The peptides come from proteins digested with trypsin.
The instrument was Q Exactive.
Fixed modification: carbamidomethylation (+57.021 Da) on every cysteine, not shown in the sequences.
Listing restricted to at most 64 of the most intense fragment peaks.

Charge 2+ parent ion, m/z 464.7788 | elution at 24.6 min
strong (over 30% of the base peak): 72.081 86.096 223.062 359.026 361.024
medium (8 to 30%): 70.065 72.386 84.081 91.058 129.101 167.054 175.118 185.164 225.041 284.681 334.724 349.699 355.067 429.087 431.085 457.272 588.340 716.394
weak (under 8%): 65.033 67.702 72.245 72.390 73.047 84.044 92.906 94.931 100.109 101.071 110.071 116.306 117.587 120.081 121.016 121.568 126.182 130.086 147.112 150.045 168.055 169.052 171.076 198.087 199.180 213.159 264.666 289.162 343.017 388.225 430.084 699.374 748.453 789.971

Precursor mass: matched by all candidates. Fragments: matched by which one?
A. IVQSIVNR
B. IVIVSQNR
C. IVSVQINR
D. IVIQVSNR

Option A.

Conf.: secure
Fragment ions: y1+ 175.12, y2+ 289.16, y3+ 388.23, y5+ 588.34, y6+ 716.39, b2+ 213.16, y6-NH3+ 699.37, y6-H2O++ 349.70, a2+ 185.16, imm(V) 72.08, imm(Q-NH3) 84.04, imm(L/I) 86.10, imm(Q) 101.07